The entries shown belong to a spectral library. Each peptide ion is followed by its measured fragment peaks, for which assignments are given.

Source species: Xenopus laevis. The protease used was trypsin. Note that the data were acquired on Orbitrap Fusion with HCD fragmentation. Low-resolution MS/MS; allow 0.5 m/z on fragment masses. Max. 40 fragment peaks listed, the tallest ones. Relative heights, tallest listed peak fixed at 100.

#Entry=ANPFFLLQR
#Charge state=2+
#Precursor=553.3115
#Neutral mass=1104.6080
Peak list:
  120.16,27 "imm. F"
  129.10,20
  141.03,19
  168.98,28 "b2-NH3"
  175.08,26 "y1"
  186.00,29 "b2"
  217.10,64
  218.21,11
  233.13,16
  245.12,34
  261.13,10
  288.20,10
  303.13,16 "y2"
  385.19,7
  392.14,14
  393.16,8
  394.08,9
  416.19,26 "y3"
  417.21,9 "y3 13C"
  460.93,58 "y7²⁺"
  461.99,8
  500.53,9
  504.21,9
  512.22,10 "y4-NH3"
  529.30,41 "y4"
  530.38,15 "y4 13C"
  616.42,7
  658.30,7 "y5-H2O"
  676.37,100 "y5"
  677.36,54 "y5 13C"
  690.40,7 "b6"
  731.46,12
  787.35,27
  788.27,10
  823.38,61 "y6"
  824.47,45
  844.49,14
  920.46,69 "y7"
  921.49,60
  991.51,9
Est. probability: 99%